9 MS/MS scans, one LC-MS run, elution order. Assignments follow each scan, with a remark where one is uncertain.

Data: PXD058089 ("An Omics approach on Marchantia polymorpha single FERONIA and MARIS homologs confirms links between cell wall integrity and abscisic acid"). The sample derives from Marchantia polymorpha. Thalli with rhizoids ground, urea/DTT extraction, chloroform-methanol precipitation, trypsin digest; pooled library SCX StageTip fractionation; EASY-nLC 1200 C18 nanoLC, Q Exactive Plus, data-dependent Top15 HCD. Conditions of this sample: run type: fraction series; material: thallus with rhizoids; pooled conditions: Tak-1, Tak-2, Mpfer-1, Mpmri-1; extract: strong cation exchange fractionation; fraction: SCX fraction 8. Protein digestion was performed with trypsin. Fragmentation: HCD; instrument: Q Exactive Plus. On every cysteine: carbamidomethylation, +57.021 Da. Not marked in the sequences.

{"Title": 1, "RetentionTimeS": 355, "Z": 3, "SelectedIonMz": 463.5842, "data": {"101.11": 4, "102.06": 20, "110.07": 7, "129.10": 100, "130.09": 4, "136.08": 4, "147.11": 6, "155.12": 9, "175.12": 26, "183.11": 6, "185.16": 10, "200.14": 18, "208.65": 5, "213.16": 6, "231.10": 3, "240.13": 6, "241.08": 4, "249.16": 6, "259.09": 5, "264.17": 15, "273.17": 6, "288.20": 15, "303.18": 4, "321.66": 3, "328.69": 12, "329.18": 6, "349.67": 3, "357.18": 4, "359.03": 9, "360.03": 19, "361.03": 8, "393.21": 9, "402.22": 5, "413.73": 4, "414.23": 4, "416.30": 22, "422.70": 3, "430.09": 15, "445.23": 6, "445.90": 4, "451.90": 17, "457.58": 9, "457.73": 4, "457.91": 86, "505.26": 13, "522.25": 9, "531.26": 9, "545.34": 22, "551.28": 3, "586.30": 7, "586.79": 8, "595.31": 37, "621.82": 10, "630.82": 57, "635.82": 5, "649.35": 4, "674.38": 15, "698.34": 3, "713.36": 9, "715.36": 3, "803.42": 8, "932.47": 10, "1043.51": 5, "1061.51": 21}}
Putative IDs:
#1 DAAVRMAEERLK 40%
Identified fragments: 101.11 = Imm-K, 102.06 = Imm-E, 129.10 = y1-H2O+, 130.09 = y1-NH3+, 147.11 = y1+, 200.14 = y3-NH3++, 208.65 = y3++, 264.17 = y4-H2O++, 273.17 = y4++, 328.69 = y5-H2O++, 329.18 = y5-NH3++, 349.67 = b7-NH3++, 416.30 = y3+, 422.70 = b8++, 457.58 = prec-H2O+++, 457.91 = prec-NH3+++, 545.34 = y4+, 621.82 = b11++, 674.38 = y5+, 715.36 = b7+

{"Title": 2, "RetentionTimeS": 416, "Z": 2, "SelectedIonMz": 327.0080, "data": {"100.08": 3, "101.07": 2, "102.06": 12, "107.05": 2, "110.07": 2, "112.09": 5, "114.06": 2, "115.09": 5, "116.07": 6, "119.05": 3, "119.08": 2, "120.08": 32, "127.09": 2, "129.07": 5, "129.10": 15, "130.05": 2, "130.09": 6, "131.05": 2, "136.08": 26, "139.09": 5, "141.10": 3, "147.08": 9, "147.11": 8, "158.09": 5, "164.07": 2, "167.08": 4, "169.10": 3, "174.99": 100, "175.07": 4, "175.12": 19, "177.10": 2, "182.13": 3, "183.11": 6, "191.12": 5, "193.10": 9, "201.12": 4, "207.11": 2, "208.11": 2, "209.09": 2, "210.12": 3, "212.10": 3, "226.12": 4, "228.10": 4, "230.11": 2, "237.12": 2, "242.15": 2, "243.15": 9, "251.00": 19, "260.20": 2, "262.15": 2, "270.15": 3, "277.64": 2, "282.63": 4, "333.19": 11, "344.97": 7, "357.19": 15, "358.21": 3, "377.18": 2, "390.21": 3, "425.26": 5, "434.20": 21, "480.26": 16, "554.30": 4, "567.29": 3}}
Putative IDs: no peptide assigned

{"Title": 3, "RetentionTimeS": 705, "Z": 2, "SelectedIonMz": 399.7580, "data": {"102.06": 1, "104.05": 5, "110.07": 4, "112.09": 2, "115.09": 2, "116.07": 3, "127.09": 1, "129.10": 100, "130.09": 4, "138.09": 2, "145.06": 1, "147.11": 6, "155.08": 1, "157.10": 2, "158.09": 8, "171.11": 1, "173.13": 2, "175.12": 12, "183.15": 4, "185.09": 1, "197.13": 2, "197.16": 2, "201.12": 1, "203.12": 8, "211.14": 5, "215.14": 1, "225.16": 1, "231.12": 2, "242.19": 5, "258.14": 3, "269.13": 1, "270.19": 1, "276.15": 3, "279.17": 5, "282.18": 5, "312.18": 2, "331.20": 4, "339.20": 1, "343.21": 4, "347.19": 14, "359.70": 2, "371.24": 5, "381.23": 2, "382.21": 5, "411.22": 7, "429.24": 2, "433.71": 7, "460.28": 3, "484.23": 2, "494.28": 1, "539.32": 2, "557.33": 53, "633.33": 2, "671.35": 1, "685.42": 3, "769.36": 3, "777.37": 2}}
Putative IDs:
#1 IKPIAEK 95%
Matched intensity: 65%; From protein: xanthine dehydrogenase (AXG93_1040s1020, A0A176VEQ9); Residues whose order the peaks leave open: none
Identified fragments: 102.06 = Imm-E, 129.10 = y1-H2O+, 130.09 = y1-NH3+, 147.11 = y1+, 225.16 = b2-NH3+, 242.19 = b2+, 258.14 = y2-H2O+, 276.15 = y2+, 279.17 = y5++, 282.18 = internal PIA, 343.21 = y6++, 347.19 = y3+, 411.22 = internal PIAE, 460.28 = y4+, 539.32 = y5-H2O+, 557.33 = y5+, 685.42 = y6+

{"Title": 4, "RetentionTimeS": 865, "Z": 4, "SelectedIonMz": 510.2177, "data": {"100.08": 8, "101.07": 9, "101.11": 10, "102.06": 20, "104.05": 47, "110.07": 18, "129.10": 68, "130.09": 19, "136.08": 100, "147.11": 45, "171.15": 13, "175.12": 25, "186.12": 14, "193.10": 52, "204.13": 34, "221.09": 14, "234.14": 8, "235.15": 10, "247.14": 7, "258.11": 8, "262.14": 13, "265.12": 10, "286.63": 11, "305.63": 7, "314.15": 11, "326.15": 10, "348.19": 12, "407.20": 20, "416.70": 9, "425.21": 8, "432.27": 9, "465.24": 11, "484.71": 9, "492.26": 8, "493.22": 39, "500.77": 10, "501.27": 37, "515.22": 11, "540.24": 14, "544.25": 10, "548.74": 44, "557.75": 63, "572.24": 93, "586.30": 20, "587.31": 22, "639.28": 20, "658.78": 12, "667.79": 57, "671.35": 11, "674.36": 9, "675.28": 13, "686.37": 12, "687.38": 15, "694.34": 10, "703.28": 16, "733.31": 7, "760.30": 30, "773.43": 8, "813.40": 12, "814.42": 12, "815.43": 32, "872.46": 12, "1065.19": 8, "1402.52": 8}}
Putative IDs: unassigned

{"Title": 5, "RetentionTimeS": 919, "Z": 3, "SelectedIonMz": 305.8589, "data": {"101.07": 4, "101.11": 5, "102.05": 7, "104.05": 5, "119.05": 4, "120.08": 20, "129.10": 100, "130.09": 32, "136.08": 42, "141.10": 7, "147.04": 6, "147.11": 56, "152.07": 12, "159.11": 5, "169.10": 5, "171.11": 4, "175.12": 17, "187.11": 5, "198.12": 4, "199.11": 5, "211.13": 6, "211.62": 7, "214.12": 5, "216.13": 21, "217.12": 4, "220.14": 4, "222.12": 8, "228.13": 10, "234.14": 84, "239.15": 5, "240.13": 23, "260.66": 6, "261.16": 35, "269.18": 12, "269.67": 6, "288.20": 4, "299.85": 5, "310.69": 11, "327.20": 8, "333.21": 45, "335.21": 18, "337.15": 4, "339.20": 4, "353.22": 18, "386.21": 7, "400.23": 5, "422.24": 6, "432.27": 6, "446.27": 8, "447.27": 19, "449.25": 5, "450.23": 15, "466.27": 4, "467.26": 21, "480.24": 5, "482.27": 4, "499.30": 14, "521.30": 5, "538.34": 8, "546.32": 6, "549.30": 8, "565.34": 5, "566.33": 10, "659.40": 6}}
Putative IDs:
#1 VQVKQVSK 65%
Identified fragments: 101.07 = Imm-Q, 101.11 = Imm-K, 129.10 = y1-H2O+, 130.09 = y1-NH3+, 147.11 = y1+, 216.13 = y2-H2O+, 217.12 = y2-NH3+, 228.13 = b2+, 234.14 = y2+, 299.85 = prec-H2O+++, 327.20 = b3+, 333.21 = y3+, 565.34 = b5-H2O+, 566.33 = b5-NH3+

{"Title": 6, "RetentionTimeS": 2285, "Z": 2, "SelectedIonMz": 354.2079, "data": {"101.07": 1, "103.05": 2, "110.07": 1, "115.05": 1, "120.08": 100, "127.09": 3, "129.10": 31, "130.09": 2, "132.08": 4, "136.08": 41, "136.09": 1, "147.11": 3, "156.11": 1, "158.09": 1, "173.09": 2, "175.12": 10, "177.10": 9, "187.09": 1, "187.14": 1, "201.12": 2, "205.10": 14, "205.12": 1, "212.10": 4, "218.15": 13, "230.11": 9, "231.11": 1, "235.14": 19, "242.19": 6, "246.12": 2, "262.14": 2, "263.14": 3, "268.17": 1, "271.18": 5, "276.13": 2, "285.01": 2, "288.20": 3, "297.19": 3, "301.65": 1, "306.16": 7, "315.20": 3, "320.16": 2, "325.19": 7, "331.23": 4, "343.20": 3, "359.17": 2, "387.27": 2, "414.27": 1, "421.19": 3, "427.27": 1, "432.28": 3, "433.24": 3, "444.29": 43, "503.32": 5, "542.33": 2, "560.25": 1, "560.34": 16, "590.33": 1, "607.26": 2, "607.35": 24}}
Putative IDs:
#1 FGATLKA 85%
Matched intensity: 43%; From protein: Ferredoxin--nitrite reductase, chloroplastic (Mp_3g24720, A0AAF6B4F9); Residues whose order the peaks leave open: K6-A7
Identified fragments: 120.08 = Imm-F, 177.10 = a2+, 187.09 = b2-H2O+, 201.12 = y2-NH3+, 205.10 = b2+, 212.10 = internal GAT-H2O, 218.15 = y2+, 230.11 = internal GAT, 276.13 = b3+, 331.23 = y3+, 343.20 = internal GATL, 359.17 = b4-H2O+, 414.27 = y4-H2O+, 432.28 = y4+, 503.32 = y5+, 542.33 = y6-H2O+, 560.34 = y6+

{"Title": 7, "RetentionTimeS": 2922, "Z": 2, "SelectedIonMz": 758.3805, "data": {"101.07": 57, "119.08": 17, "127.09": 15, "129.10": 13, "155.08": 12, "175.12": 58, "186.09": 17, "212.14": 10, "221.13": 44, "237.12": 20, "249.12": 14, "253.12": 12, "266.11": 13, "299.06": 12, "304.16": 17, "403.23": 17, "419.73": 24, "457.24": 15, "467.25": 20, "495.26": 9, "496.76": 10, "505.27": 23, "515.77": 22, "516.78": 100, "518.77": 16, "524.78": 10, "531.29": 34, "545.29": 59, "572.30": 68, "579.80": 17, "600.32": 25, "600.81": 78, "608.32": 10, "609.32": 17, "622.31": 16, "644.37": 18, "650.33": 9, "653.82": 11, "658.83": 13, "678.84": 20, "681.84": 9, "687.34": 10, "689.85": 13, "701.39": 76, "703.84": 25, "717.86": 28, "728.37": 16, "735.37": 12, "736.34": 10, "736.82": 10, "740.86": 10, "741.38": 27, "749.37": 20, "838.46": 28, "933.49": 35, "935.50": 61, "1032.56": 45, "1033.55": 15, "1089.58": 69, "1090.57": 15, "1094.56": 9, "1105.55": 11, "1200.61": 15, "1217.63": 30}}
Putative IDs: none found

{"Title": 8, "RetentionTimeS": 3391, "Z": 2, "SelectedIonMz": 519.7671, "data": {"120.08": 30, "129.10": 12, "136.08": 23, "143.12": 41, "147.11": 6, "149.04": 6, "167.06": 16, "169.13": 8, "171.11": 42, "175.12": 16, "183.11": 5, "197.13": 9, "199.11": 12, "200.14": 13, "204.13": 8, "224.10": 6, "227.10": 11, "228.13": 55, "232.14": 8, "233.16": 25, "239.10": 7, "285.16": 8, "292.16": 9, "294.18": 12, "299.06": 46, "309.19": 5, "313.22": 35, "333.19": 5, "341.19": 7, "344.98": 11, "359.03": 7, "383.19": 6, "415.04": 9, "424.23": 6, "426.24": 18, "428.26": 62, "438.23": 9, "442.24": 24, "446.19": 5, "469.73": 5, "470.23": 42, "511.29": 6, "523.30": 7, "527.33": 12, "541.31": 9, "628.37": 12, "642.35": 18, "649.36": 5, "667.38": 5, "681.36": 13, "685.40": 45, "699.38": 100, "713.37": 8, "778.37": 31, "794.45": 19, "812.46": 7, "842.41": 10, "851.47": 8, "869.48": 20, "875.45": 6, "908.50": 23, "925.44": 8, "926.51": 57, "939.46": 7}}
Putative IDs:
#1 LFSQETWK 60%
Identified fragments: 120.08 = Imm-F, 129.10 = y1-H2O+, 147.11 = y1+, 233.16 = a2+, 333.19 = y2+, 778.37 = y6+, 925.44 = y7+

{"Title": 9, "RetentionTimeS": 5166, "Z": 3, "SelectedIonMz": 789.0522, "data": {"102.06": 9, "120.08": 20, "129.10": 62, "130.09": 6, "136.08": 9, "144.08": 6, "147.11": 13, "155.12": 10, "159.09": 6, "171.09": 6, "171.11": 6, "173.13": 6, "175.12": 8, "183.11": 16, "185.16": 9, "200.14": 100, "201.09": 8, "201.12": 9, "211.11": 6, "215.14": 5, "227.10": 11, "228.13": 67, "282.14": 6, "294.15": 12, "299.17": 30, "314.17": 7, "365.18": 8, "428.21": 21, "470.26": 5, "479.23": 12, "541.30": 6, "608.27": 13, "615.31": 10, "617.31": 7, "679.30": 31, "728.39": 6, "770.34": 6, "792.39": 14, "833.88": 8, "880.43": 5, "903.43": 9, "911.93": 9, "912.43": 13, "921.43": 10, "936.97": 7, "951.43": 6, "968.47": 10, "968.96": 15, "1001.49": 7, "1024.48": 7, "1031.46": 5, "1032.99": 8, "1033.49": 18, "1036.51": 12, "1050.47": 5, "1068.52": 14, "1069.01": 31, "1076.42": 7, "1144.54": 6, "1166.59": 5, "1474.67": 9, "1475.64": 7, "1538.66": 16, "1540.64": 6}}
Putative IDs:
#1 NLAEMGVKPEDFELLAENAM(ox)K 98%
Matched intensity: 56%; Residues whose order the peaks leave open: N1-L2, M5-L14
Identified fragments: 102.06 = Imm-E, 120.08 = Imm-F, 129.10 = y1-H2O+, 130.09 = y1-NH3+, 147.11 = y1+, 200.14 = a2+, 201.09 = internal AE, 211.11 = b2-NH3+, 227.10 = internal PE, 228.13 = b2+, 282.14 = b3-NH3+, 294.15 = y2+, 299.17 = b3+, 314.17 = internal LAE, 365.18 = y3+, 428.21 = b4+, 479.23 = y4+, 608.27 = y5+, 615.31 = y6-CH4SO+, 679.30 = y6+, 728.39 = y7-CH4SO+, 792.39 = y7+